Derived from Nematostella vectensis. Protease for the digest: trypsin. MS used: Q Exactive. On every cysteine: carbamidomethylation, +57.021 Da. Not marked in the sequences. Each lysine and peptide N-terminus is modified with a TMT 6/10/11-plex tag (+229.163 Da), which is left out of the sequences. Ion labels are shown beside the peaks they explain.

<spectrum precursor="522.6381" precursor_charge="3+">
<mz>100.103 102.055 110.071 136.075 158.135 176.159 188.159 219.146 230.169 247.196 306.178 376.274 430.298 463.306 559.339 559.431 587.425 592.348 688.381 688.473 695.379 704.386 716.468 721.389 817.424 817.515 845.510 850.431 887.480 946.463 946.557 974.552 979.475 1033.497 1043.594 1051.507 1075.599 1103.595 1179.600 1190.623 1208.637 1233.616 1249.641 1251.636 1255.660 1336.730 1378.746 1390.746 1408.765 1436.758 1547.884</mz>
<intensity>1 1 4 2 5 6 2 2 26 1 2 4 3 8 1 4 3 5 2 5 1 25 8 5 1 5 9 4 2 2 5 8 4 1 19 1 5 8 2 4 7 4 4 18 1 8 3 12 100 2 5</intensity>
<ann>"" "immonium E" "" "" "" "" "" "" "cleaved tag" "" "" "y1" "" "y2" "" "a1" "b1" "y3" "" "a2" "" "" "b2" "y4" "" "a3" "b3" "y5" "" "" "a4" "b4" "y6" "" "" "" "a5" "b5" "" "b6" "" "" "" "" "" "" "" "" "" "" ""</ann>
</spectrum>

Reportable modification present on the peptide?
No reportable modification.

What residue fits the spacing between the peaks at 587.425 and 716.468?
The separation is 129.043, consistent with glutamate (E) at residue mass 129.043.

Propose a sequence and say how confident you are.
KEEEESK, very high, 99%

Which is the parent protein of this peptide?
Calreticulin (NEMVEDRAFT_v1g61368, A7RK57), residues 348 to 354.

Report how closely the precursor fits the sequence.
Compared with the calculated m/z (522.6378), the error amounts to +0.5 ppm.

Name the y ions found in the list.
y1, y2, y3, y4, y5 and y6.